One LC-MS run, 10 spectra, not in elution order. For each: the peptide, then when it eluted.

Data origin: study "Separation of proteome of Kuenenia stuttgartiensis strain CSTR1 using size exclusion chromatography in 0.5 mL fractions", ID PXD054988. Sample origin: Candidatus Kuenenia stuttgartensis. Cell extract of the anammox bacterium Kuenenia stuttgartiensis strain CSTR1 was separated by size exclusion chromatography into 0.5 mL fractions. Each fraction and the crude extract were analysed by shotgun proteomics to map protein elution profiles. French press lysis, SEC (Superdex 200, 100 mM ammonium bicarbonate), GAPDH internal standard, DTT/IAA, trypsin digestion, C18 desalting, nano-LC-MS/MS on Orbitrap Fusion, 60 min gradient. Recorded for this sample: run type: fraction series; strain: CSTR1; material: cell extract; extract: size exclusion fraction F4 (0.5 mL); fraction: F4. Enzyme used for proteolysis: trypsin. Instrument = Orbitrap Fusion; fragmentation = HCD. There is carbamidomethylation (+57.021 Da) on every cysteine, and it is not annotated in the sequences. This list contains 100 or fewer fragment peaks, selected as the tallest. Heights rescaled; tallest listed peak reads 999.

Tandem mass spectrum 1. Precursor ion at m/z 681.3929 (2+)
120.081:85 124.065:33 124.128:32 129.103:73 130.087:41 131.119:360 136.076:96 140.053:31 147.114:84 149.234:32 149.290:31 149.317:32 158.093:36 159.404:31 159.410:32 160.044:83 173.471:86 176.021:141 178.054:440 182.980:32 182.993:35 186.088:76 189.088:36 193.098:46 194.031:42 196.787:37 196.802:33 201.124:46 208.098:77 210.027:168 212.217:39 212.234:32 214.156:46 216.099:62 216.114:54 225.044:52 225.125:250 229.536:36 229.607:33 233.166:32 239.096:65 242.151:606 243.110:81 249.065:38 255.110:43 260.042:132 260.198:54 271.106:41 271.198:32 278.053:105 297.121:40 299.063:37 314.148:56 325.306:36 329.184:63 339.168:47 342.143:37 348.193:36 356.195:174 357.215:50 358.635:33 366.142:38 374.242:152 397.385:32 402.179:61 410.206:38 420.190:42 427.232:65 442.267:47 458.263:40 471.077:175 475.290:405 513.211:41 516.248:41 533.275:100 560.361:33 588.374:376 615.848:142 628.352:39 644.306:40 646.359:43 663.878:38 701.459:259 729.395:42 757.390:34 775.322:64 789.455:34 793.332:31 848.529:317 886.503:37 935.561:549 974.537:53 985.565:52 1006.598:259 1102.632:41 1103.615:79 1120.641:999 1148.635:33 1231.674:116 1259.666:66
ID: LQNASFIITNIK
Estimated probability: 99%
Runners-up: none
Peaks accounted for:
- 1120.641: y10
- 242.151: b2
- 935.561: y8
- 475.290: y4
- 588.374: y5
- 848.529: y7
- 701.459: y6
- 1006.598: y9
- 225.125: b2-NH3
- 356.195: b3
- 374.242: y3
- 615.848: y11-H2O²⁺
- 1231.674: y11-NH3
- 120.081: immonium F
- 147.114: y1
- 243.110: internal QN
- 1103.615: y10-NH3
- 186.088: internal NA
- 129.103: y1-H2O
- 427.232: b4
- 329.184: internal ITN
- 216.099: internal TN
- 314.148: internal QNA
- 260.198: y2
- 357.215: y3-NH3
- 339.168: b3-NH3
- 442.267: internal IITN
- 214.156: a2
- 420.190: internal NASF
- 1102.632: y10-H2O
- 130.087: y1-NH3
- 644.306: b6-NH3
- 458.263: y4-NH3
- 410.206: b4-NH3
- 348.193: internal SFI
- 158.093: internal NA-CO
- 757.390: b7-NH3
Recorded at 26.3 min

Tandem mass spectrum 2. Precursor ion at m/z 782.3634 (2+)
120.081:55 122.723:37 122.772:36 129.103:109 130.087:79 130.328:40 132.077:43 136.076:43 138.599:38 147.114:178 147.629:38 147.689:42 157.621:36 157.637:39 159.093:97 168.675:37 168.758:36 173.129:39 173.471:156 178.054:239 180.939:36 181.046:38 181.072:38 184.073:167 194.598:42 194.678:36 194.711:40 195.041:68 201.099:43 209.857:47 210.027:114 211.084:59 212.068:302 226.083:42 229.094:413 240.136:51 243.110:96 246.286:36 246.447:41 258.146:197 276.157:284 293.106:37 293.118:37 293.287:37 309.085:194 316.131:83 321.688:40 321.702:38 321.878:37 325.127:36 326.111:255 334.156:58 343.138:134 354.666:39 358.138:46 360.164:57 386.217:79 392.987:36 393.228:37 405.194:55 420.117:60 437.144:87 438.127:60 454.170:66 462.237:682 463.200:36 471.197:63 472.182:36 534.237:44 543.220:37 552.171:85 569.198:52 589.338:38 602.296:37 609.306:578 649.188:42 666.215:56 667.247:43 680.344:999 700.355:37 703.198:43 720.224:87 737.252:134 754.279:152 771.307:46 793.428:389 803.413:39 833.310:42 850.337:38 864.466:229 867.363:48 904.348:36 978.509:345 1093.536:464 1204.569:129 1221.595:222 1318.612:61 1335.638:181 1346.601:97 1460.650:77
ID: NNNQDNAIAFWEK
Estimated probability: 99%
Runners-up: none
Peaks accounted for:
- 680.344: y5
- 462.237: y3
- 609.306: y4
- 1093.536: y9
- 229.094: b2
- 793.428: y6
- 978.509: y8
- 212.068: b2-NH3
- 276.157: y2
- 326.111: b3-NH3
- 864.466: y7
- 1221.595: y10
- 258.146: y2-H2O
- 1335.638: y11
- 147.114: y1
- 754.279: b7-NH3
- 343.138: b3
- 1204.569: y10-NH3
- 129.103: y1-H2O
- 159.093: immonium W
- 243.110: internal NQ
- 316.131: internal WE
- 130.087: y1-NH3
- 454.170: b4-NH3
- 471.197: b4
- 1318.612: y11-NH3
- 211.084: b2-H2O
- 334.156: internal FW
- 120.081: immonium F
- 405.194: internal AFW
- 569.198: b5-NH3
- 867.363: b8-NH3
- 771.307: b7
- 358.138: internal NQD
- 534.237: internal AFWE
- 201.099: a2
- 602.296: y10-H2O²⁺
- 472.182: internal NNQD
- 325.127: b3-H2O
- 463.200: internal FWE
Recorded at 25.7 min

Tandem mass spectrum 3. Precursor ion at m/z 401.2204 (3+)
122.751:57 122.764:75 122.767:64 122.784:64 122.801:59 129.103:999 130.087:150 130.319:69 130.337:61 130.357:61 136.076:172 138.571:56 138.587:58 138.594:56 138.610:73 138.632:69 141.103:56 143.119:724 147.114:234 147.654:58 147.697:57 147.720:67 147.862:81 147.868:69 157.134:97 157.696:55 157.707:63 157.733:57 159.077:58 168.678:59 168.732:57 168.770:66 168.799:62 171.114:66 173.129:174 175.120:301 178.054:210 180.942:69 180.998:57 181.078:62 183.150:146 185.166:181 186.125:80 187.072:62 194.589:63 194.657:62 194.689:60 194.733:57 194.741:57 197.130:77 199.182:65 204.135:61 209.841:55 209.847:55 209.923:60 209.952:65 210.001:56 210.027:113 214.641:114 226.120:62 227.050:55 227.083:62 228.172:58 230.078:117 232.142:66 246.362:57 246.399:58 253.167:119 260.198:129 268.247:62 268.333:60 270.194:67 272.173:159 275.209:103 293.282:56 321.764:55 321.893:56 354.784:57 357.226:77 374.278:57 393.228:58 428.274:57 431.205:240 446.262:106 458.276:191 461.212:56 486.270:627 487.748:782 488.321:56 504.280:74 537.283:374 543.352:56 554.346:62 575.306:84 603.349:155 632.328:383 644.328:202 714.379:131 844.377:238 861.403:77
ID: KVIGSCERPR
Estimated probability: 99%
Runners-up: none
Peaks accounted for:
- 487.748: y8²⁺
- 537.283: y9²⁺
- 175.120: y1
- 431.205: y7²⁺
- 844.377: y7-NH3
- 272.173: y2
- 214.641: y3²⁺
- 861.403: y7
- 228.172: b2
- 428.274: y3
Recorded at 15.3 min

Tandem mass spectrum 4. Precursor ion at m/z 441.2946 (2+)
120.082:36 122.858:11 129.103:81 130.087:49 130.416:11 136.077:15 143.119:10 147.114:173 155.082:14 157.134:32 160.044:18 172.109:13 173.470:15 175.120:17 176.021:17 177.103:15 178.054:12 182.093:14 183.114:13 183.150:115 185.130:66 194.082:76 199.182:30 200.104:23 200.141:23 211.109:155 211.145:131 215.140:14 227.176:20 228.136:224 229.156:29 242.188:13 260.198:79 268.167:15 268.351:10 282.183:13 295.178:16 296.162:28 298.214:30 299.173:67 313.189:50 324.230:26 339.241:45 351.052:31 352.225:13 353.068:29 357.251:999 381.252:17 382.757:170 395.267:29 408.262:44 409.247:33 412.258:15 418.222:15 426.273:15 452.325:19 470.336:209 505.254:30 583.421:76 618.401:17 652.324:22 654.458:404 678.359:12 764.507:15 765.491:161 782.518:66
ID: VQAILPLK
Estimated probability: 99%
Runners-up: none
Peaks accounted for:
- 357.251: y3
- 654.458: y6
- 228.136: b2
- 470.336: y4
- 147.114: y1
- 765.491: y7-NH3
- 211.109: b2-NH3
- 211.145: internal LP
- 183.150: internal LP-CO
- 129.103: y1-H2O
- 260.198: y2
- 583.421: y5
- 299.173: b3
- 185.130: internal AI
- 782.518: y7
- 313.189: internal QAI
- 130.087: y1-NH3
- 339.241: y3-H2O
- 157.134: internal AI-CO
- 199.182: internal IL-CO
- 298.214: internal AIL
- 395.267: internal AILP
- 324.230: internal ILP
- 200.141: a2
- 200.104: internal QA
- 227.176: internal IL
- 452.325: y4-H2O
- 412.258: b4
- 426.273: internal QAIL
- 242.188: y2-H2O
- 172.109: internal QA-CO
Recorded at 22.7 min

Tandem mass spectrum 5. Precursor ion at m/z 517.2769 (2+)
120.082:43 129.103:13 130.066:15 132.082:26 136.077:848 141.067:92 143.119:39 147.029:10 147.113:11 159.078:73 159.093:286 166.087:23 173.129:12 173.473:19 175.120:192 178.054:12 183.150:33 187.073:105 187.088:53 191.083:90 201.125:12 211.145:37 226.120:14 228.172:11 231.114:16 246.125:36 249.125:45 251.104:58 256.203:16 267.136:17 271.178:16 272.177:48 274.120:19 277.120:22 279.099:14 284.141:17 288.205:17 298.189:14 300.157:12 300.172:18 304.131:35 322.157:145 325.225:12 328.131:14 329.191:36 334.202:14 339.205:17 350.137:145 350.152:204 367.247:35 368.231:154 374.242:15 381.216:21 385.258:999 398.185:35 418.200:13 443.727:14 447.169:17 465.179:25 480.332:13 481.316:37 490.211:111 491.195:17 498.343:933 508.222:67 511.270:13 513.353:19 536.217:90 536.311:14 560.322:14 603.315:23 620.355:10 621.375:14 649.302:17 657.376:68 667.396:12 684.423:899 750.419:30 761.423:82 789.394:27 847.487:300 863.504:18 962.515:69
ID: ADYWIPIR
Estimated probability: 99%
Runners-up: none
Peaks accounted for:
- 385.258: y3
- 498.343: y4
- 684.423: y5
- 136.077: immonium Y
- 847.487: y6
- 159.093: immonium W
- 350.152: internal YW
- 175.120: y1
- 368.231: y3-NH3
- 350.137: b3
- 322.157: internal YW-CO
- 187.073: b2
- 536.217: b4
- 159.078: a2
- 962.515: y7
- 508.222: a4
- 251.104: internal DY-CO
- 272.177: internal WI-CO
- 481.316: y4-NH3
- 211.145: internal IP
- 367.247: y3-H2O
- 183.150: internal IP-CO
- 465.179: internal DYW
- 300.172: internal WI
- 649.302: b5
- 288.205: y2
- 271.178: y2-NH3
- 279.099: internal DY
- 334.202: y5-NH3²⁺
- 480.332: y4-H2O
- 667.396: y5-NH3
Recorded at 27.0 min

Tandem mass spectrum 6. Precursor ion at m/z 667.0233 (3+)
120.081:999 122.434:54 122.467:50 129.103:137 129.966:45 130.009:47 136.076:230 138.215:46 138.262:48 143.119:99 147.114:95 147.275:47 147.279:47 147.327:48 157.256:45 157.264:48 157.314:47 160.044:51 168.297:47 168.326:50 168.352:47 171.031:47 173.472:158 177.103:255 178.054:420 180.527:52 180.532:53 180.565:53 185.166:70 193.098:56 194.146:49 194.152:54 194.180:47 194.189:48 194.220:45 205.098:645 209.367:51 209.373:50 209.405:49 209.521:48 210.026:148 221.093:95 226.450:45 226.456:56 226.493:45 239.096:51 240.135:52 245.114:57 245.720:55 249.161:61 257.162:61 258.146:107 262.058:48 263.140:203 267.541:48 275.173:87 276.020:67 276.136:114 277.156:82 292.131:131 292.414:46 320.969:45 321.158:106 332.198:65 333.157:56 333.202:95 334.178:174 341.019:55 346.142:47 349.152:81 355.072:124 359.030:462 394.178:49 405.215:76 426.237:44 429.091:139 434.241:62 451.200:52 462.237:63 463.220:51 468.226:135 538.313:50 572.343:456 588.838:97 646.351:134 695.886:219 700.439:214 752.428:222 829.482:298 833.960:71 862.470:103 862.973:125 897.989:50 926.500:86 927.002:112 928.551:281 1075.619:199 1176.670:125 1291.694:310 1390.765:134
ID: FGAGYLVDTFVEKPSIQK
Estimated probability: 99%
Runners-up: none
Peaks accounted for:
- 120.081: immonium F
- 205.098: b2
- 572.343: y5
- 1291.694: y11
- 829.482: y7
- 928.551: y8
- 177.103: a2
- 136.076: immonium Y
- 752.428: y13²⁺
- 695.886: y12²⁺
- 700.439: y6
- 1075.619: y9
- 334.178: internal GYL
- 129.103: y1-H2O
- 1390.765: y12
- 646.351: y11²⁺
- 292.131: internal AGY
- 862.973: y15²⁺ iso1
- 1176.670: y10
- 276.136: b3
- 927.002: y17²⁺ iso1
- 258.146: y2-NH3
- 862.470: y15²⁺
- 588.838: y10²⁺
- 221.093: internal GY
- 147.114: y1
- 275.173: y2
- 926.500: y17²⁺
- 277.156: internal YL
- 349.152: internal GAGY
- 405.215: internal AGYL
- 833.960: y14²⁺
- 257.162: y2-H2O
- 249.161: internal YL-CO
- 333.157: b4
- 193.098: internal GY-CO
- 463.220: internal VDTF
- 897.989: y16²⁺
- 538.313: y9²⁺
- 426.237: internal PSIQ
Recorded at 29.7 min

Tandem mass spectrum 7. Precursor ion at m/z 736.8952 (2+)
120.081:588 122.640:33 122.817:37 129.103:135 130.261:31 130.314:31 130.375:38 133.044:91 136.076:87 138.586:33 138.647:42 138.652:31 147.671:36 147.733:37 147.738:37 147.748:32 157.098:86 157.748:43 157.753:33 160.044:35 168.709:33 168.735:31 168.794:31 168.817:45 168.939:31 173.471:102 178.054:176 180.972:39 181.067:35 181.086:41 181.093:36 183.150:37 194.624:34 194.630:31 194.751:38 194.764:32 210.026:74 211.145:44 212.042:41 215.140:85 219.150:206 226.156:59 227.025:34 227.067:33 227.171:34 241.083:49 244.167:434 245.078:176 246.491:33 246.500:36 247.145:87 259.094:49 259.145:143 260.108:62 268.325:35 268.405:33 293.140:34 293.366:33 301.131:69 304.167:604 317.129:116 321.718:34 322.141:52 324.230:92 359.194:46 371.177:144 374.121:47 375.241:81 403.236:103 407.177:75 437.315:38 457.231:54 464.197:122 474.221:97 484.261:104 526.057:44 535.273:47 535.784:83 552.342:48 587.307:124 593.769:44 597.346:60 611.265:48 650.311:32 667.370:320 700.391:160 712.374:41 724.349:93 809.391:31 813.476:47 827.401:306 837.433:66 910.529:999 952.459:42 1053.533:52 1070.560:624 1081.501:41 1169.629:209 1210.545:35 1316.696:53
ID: GVFVCPILIDDPK
Estimated probability: 99%
Runners-up: none
Peaks accounted for:
- 910.529: y8
- 1070.560: y9
- 304.167: b3
- 120.081: immonium F
- 244.167: y2
- 667.370: internal PILIDD
- 1169.629: y10
- 219.150: internal VF-CO
- 700.391: y6
- 371.177: internal CPI
- 129.103: a2
- 587.307: y5
- 484.261: internal CPIL
- 403.236: b4
- 474.221: y4
- 324.230: internal PIL
- 133.044: immonium C(cam)
- 247.145: internal VF
- 157.098: b2
- 535.784: y9²⁺
- 375.241: a4
- 407.177: internal FVC
- 260.108: internal VC
- 226.156: y2-H2O
- 457.231: internal LIDD
- 1316.696: y11
- 1053.533: y9-NH3
- 552.342: internal PILID
- 813.476: y7
- 359.194: y3
- 211.145: internal PI
- 437.315: internal PILI
- 183.150: internal PI-CO
Recorded at 29.3 min

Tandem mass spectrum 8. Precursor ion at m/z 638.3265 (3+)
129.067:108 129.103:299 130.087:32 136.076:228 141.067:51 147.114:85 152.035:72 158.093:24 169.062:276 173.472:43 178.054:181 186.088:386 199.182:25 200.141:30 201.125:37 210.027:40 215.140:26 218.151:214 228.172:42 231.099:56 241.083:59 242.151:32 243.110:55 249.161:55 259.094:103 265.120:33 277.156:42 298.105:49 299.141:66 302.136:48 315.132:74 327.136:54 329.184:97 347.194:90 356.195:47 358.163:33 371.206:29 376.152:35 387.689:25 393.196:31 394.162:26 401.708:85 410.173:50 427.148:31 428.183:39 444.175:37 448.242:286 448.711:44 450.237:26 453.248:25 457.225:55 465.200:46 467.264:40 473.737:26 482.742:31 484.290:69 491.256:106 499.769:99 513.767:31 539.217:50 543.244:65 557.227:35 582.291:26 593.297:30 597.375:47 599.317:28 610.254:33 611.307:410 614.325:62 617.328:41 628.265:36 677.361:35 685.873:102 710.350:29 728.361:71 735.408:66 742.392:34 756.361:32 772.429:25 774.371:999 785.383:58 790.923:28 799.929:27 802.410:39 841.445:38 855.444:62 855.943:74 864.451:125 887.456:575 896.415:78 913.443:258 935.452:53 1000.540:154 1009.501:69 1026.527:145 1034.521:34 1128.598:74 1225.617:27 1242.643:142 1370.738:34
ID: GQEEVKNQLIYYTEAK
Estimated probability: 99%
Runners-up: none
Peaks accounted for:
- 774.371: y6
- 887.456: y7
- 611.307: y5
- 186.088: b2
- 129.103: y1-H2O
- 448.242: y4
- 169.062: b2-NH3
- 913.443: b8
- 136.076: immonium Y
- 218.151: y2
- 1000.540: y8
- 1026.527: b9
- 1242.643: y10
- 864.451: y14²⁺
- 259.094: internal EE
- 685.873: y11²⁺
- 329.184: y3-H2O
- 347.194: y3
- 147.114: y1
- 896.415: b8-NH3
- 855.943: y14-NH3²⁺
- 1128.598: y9
- 315.132: b3
- 1009.501: b9-NH3
- 484.290: internal KNQL
- 299.141: internal YY-CO
- 735.408: y12²⁺
- 543.244: b5
- 855.444: y14-H2O²⁺
- 241.083: internal EE-H2O
- 785.383: b7
- 231.099: internal TE
- 243.110: internal NQ
- 249.161: internal IY-CO
- 457.225: b8²⁺
- 327.136: internal YY
- 410.173: internal YYT-H2O
- 298.105: b3-NH3
- 302.136: internal TEA
- 356.195: internal NQL
- 465.200: internal YTEA
- 448.711: b8-NH3²⁺
- 228.172: internal VK
- 277.156: internal IY
- 428.183: internal YYT
- 444.175: b4
- 201.125: y2-NH3
- 376.152: internal YTE-H2O
- 557.227: internal YYTE
- 677.361: y11-NH3²⁺
- 1370.738: y11
- 265.120: internal YT
- 358.163: internal EEV
- 130.087: y1-NH3
- 756.361: y6-H2O
- 242.151: internal QL
- 427.148: b4-NH3
- 513.767: b9²⁺
- 393.196: b7²⁺
- 593.297: y5-H2O
- 200.141: y2-H2O
- 371.206: internal KNQ
- 790.923: y13-H2O²⁺
- 1225.617: y10-NH3
- 799.929: y13²⁺
- 394.162: internal YTE
- 387.689: y6²⁺
- 158.093: a2
Recorded at 23.7 min

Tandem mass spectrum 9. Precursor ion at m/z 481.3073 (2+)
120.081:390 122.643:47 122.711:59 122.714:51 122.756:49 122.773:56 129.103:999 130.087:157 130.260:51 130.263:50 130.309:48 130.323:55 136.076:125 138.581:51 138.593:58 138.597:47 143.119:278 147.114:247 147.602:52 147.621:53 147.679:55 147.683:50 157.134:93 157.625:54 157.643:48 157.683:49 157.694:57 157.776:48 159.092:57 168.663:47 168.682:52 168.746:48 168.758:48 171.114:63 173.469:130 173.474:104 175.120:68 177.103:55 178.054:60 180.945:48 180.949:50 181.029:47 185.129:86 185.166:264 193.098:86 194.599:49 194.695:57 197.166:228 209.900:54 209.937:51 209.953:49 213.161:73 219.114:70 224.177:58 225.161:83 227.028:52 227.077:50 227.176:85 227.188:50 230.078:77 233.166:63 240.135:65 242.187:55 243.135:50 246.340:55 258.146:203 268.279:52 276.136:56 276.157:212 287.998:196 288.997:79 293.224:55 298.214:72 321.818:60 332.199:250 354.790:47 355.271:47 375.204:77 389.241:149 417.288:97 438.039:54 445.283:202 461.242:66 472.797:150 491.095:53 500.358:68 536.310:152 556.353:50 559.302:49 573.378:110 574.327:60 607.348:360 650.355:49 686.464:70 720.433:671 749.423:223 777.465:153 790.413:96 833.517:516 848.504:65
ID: KLIAFIEK
Estimated probability: 99%
Runners-up: none
Peaks accounted for:
- 129.103: y1-H2O
- 720.433: y6
- 833.517: y7
- 120.081: immonium F
- 607.348: y5
- 332.199: internal IAF
- 147.114: y1
- 276.157: y2
- 258.146: y2-H2O
- 445.283: internal LIAF
- 130.087: y1-NH3
- 536.310: y4
- 472.797: precursor-NH3²⁺
- 389.241: y3
- 573.378: b5
- 225.161: b2-NH3
- 298.214: internal LIA
- 686.464: b6
- 461.242: internal AFIE
- 224.177: b2-H2O
- 242.187: b2
- 556.353: b5-NH3
- 355.271: b3
Recorded at 24.2 min

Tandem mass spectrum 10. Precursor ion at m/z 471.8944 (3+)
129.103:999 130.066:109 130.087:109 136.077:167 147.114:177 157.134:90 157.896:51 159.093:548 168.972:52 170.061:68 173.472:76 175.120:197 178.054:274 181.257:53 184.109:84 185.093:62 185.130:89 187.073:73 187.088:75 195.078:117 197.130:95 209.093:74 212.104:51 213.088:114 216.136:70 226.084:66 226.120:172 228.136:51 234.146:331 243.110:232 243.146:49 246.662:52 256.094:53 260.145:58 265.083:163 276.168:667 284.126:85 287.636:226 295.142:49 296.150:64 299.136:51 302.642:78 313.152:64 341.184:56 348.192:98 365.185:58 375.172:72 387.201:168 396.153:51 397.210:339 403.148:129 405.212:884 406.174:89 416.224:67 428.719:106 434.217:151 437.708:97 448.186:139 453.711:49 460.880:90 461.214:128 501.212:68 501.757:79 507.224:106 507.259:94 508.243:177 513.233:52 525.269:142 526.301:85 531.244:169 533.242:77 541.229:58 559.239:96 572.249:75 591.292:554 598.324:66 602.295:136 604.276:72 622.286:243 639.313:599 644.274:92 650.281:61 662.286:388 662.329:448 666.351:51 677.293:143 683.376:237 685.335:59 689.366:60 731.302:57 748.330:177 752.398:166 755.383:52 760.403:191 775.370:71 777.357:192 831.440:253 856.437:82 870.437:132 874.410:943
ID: MKDTGEINQYSK
Estimated probability: 99%
Runners-up: none
Peaks accounted for:
- 129.103: y1-H2O
- 639.313: y5
- 662.286: b6
- 397.210: y3
- 234.146: y2
- 622.286: y5-NH3
- 147.114: y1
- 508.243: y4-NH3
- 136.077: immonium Y
- 752.398: y6
- 525.269: y4
- 403.148: internal DTGE
- 130.087: y1-NH3
- 507.259: y4-H2O
- 644.274: b6-H2O
- 406.174: internal NQY
- 533.242: b5
- 375.172: b3
- 775.370: b7
- 216.136: y2-H2O
- 260.145: b2
Likely also present: NPSNKPDAWETR/3 at m/z 472.23, with y1 175.120, b2 212.104, y2 276.168, b3 299.136, y3 405.212, y4 591.292, y5 662.329, y6 777.357, y7 874.410
Recorded at 15.8 min